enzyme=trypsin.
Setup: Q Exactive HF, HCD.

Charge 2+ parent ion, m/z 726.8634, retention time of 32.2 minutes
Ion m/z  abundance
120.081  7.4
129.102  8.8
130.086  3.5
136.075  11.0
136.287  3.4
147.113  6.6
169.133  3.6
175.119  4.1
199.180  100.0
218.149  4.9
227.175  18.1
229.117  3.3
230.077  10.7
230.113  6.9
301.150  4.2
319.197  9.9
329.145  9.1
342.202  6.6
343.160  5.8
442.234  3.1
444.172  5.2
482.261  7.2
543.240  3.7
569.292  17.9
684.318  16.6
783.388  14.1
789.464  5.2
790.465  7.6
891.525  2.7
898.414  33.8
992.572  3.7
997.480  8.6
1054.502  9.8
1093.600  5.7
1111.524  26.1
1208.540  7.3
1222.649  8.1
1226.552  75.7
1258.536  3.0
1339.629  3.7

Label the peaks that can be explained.
y1 at 147.113; y2 at 218.149; y3 at 319.197; y4 at 482.261; y5 at 569.292; y6 at 684.318; y7 at 783.388; y8 at 898.414; y9 at 997.480; y10 at 1054.502; y11 at 1111.524; y12 at 1226.552; y13 at 1339.629; b2 at 227.175; b3 at 342.202; y1-H2O at 129.102; y1-NH3 at 130.086; y12-H2O at 1208.540; a2 at 199.180; internal ID at 229.117; internal DGG at 230.077; internal DGGV at 329.145; internal IDGG at 343.160; Y immonium at 136.075

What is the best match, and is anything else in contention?
LIDGGVDVDSYTAK, 99%

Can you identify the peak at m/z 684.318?
At m/z 684.318 the ion is y6, which denotes the last 6 residues (DSYTAK), charge 1+.

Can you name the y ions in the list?
y1, y2, y3, y4, y5, y6, y7, y8, y9, y10, y11, y12 and y13.

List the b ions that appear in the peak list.
b2 and b3.